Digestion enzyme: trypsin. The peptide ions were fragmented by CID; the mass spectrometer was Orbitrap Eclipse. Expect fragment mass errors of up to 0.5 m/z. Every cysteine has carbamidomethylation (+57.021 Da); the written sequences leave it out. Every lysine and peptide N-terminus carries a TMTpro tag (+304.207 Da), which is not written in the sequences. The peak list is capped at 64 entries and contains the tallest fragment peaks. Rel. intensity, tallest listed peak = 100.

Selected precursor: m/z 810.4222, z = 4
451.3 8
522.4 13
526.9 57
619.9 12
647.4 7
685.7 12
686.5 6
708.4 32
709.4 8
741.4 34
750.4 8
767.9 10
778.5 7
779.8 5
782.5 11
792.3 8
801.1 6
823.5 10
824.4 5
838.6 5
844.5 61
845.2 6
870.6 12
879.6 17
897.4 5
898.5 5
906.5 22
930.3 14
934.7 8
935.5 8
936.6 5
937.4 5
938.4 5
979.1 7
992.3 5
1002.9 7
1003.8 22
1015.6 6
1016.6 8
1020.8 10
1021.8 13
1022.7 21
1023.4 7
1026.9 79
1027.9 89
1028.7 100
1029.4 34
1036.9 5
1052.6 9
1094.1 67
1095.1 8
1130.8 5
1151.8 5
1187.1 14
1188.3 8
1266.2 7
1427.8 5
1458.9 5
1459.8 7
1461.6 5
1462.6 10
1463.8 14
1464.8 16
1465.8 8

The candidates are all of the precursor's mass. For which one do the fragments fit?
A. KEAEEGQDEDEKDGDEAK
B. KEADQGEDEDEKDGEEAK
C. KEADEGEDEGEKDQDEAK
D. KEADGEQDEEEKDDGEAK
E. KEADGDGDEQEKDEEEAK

D
The b and y ion matches total 16 for A, 15 for B, 16 for C, 24 for D and 12 for E.

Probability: 99%
Identified fragments:
mz,ion
451.3,y1
522.4,y2
526.9,b4^2
619.9,b6^2
708.4,y4
741.4,b8^2
750.4,y8^2
767.9,b12^3
823.5,y5
824.4,y5 13C
838.6,a2
844.5,b14^3
870.6,b10^2 or y10-H2O^2
879.6,y10^2
906.5,b16^3
930.3,b17^3
938.4,y6
1052.6,b4
1094.1,y14^2
1187.1,y16^2
1266.2,b14^2
1463.8,b8-H2O
1464.8,b8-NH3
1465.8,b8-NH3 13C